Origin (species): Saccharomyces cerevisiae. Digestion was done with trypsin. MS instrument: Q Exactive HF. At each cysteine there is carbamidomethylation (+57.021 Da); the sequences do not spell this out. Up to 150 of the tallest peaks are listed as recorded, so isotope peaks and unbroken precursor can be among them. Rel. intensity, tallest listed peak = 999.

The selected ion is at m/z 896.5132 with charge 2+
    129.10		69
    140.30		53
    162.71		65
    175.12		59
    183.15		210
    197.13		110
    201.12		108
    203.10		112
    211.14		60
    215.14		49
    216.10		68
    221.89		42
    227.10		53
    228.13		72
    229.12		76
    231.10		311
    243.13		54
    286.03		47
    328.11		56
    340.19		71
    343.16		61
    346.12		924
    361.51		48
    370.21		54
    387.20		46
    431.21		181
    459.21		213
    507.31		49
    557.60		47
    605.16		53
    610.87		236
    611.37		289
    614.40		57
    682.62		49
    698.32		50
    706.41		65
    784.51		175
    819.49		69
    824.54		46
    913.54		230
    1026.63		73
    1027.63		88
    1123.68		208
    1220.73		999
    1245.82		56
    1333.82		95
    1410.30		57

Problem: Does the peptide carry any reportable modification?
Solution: No.

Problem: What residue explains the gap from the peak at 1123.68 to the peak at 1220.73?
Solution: A residue mass of 97.05, that of proline (P), matches the observed gap of 97.05.

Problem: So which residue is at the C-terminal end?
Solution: Arginine, symbol R.

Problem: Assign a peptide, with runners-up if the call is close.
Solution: TEDIIPPLEGIVIVQR
Confidence in the match: almost certain, 99%

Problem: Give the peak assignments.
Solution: y_11 (1220.73), b_3 (346.12), b_2 (231.10), y_11++ 13C (611.37), y_11++ (610.87), y_8 (913.54), b_4 (459.21), internal IP-CO (183.15), y_10 (1123.68), a_4 (431.21), y_7 (784.51), a_2 (203.10), internal DI-CO (201.12), y_12 (1333.82), y_9 13C (1027.63), internal DI (229.12), y_9 (1026.63), internal VQ (228.13), internal PLE (340.19), internal IP (211.14), y_1 (175.12), y_5 (614.40), b_3-H2O (328.11), internal LE (243.13), internal LE-CO (215.14)

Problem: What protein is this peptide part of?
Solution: Sulfite reductase [NADPH] subunit beta (MET5, P47169), residues 1140 to 1155.

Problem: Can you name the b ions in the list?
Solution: b2, b3 and b4.